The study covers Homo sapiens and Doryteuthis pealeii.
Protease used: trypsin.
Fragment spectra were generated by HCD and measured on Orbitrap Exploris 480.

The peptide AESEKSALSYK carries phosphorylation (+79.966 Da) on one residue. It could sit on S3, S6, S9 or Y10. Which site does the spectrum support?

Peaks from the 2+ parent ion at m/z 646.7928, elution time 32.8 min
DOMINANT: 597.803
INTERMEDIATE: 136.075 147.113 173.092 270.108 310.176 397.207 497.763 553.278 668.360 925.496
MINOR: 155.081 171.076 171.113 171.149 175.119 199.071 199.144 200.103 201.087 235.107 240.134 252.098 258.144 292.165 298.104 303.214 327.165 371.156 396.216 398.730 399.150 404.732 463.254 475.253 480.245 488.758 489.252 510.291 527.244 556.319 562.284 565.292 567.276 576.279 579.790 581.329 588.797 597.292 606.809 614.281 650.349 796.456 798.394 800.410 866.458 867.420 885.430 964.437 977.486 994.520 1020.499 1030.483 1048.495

Modification at S3 explains y6 at 668.360, y7 at 796.456 and y8 at 925.496; modification at S6 does not. The fragment evidence, y3 at 397.207, y6 at 668.360 and y8 at 925.496, agrees with S3 but not with S9. Judged by y2 at 310.176, y3 at 397.207 and y6 at 668.360, the fit is to S3 and not to Y10. Position of the modification: S3. Written out: AES[+79.9663]EKSALSYK.

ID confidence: almost certain, 99%
Ion assignments: prec-H3PO4²⁺ (597.803), y9-H3PO4²⁺ (497.763), y1 (147.113), y6 (668.360), Imm-Y (136.075), b3-H3PO4 (270.108), a2 (173.092), y3 (397.207), y2 (310.176), y8 (925.496), y7 (796.456), b2 (201.087), y10-H3PO4²⁺ (562.284), b9-H3PO4 (885.430), y9-H3PO4 (994.520), y5 (581.329), b8-H3PO4 (798.394), b4-H3PO4 (399.150), b10-H3PO4 (1048.495), int(EK-H2O) (240.134), b6-H3PO4 (614.281), y6-H2O (650.349), y2-H2O (292.165), b5-H3PO4 (527.244), y4 (510.291), int(EK) (258.144), y8²⁺ (463.254), y7²⁺ (398.730)